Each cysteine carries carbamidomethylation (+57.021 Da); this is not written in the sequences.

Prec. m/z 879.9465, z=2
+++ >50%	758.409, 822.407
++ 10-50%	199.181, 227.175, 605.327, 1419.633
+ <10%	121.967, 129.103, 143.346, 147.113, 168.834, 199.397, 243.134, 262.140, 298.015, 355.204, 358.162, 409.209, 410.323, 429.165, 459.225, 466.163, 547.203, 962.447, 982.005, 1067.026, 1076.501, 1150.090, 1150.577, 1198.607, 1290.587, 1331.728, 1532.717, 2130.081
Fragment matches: 605.327 = y5 | 227.175 = b2 | 199.181 = a2 | 1419.633 = y12 | 1076.501 = y9 | 1290.587 = y11 | 409.209 = y3 | 1532.717 = y13 | 962.447 = y8 | 262.140 = y2 | 358.162 = internal IED | 459.225 = internal PVFD | 147.113 = y1 | 129.103 = y1-H2O
Matches:
#1 IIIEDVNDNQPVFDK (firm)
Mods: none
Chemical formula: C78H123N19O27
Calculated mass: 1757.8836 Da
Mass error: -2.9 ppm
Matched intensity: 33%
Backbone bonds with an ion: 9 of 14
Source protein: DE-cadherin isoform X1 (LOC113499480, A0A7E5W569)
Location: 199-213
Protein's organism: Trichoplusia ni

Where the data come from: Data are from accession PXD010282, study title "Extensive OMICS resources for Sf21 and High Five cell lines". The study covers Spodoptera frugiperda and Trichoplusia ni. The sample: strain: High Five; material: cells; extract: tryptic peptides, high pH reversed-phase prefractionated; method: MaxQuant Andromeda peak list, HCD FTMS. Cleaved with trypsin. Where isotope peaks gave a fragment's charge, it was converted to its singly charged m/z.